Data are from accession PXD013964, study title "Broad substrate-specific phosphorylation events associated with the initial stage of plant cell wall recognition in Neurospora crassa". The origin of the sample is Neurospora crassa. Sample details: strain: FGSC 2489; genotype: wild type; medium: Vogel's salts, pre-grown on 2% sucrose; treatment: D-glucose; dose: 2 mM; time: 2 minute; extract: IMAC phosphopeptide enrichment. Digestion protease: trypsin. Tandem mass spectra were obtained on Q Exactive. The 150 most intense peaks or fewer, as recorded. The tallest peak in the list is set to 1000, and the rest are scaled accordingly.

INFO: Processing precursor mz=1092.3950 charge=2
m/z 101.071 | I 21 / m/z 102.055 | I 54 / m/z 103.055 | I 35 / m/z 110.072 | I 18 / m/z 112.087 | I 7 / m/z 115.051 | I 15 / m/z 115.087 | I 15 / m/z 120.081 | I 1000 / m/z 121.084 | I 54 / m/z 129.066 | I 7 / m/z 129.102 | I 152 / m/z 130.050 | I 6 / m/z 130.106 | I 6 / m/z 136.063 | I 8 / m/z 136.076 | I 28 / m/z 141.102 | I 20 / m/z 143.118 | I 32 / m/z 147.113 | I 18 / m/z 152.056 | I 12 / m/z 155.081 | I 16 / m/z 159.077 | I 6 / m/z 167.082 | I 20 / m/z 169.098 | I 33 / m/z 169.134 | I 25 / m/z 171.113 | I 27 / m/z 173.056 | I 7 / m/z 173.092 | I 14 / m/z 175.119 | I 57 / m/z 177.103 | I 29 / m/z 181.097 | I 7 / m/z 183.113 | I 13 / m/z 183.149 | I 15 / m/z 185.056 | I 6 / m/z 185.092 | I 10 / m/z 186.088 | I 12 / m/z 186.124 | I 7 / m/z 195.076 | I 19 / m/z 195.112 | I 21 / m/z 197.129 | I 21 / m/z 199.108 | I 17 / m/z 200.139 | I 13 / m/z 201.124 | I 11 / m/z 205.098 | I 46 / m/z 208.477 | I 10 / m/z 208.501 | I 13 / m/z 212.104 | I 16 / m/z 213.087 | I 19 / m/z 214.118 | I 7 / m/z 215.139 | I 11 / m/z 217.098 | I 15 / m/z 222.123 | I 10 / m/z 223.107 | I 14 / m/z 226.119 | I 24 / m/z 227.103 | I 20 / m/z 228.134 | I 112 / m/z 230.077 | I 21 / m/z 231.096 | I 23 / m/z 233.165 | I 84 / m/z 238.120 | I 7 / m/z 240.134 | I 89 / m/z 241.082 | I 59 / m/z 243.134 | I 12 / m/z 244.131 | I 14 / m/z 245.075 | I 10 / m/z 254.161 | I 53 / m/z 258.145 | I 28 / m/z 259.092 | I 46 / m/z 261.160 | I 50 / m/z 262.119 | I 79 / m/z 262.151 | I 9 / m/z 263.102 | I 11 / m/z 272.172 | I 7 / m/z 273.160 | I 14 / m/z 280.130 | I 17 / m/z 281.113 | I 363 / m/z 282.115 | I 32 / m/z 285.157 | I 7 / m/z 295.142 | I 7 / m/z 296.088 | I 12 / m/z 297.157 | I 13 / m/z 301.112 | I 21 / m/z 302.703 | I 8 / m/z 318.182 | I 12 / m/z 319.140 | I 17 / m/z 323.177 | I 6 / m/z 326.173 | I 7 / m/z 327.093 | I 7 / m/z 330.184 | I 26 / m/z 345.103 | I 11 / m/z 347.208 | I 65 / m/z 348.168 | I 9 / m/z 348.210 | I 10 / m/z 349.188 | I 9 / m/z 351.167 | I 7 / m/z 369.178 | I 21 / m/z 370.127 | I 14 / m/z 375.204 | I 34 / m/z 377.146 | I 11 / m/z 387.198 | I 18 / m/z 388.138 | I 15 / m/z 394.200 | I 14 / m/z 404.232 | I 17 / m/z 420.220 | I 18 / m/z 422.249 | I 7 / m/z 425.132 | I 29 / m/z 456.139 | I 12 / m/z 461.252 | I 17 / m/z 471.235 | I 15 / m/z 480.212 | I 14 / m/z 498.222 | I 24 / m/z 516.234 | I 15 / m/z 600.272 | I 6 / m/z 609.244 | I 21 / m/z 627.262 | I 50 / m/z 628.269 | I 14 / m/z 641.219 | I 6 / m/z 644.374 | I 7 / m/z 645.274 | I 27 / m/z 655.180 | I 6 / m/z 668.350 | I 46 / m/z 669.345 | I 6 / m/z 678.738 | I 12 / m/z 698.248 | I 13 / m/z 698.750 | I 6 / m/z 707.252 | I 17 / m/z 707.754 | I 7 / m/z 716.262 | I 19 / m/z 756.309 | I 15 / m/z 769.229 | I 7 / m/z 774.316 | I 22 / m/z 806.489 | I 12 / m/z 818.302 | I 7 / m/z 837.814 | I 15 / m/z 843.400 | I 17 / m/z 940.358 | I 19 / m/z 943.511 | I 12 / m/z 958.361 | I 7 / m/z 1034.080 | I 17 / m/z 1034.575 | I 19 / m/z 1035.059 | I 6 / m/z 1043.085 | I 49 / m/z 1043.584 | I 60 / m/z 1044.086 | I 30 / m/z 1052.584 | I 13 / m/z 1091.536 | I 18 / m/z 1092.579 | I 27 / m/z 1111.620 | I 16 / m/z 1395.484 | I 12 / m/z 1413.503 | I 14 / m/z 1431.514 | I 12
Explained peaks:
y2: 281.113
y3: 394.200
b2: 259.092
b3: 388.138
b4: 516.234
b5: 645.274
b6: 774.316
y2-H2O: 263.102
b2-H2O: 241.082
b3-H2O: 370.127
b4-H2O: 498.222
b5-H2O: 627.262
b6-H2O: 756.309
b8-H3PO4: 958.361
b13-H3PO4: 1431.514
b13-H3PO4++: 716.262
b15-H3PO4++: 818.302
a1: 102.055
a2: 231.096
internal GG: 115.051
internal GL-CO: 143.118
internal GL: 171.113
internal DG: 173.056
internal GF-CO: 177.103
internal GF: 205.098
internal GGL: 228.134
internal DGG: 230.077
internal LF-CO: 233.165
internal EK-H2O: 240.134
internal DE: 245.075
internal EK: 258.145
internal LF: 261.160
internal GGF: 262.119
internal GLF: 318.182
internal GGFG: 319.140
internal DDGG: 345.103
internal FGGL: 375.204
internal DGGF: 377.146
immonium F: 120.081
immonium F isotope: 121.084
y2 isotope: 282.115
b5-H2O isotope: 628.269
Sequences that fit:
- EEEKEES[Phospho]DEDDGGFGGLFD (0.90)
Modifications: phosphorylation on S7
Chemical formula: C87H123N20O44P
Mass error: +0.7 ppm
Share of listed intensity explained: 58%
Backbone bonds with an ion: 7 of 18
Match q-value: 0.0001
Protein: Large ribosomal subunit protein uL10 (p0, Q96TJ5)
Residues: 295-313
Precursor neutral mass: 2182.775 Da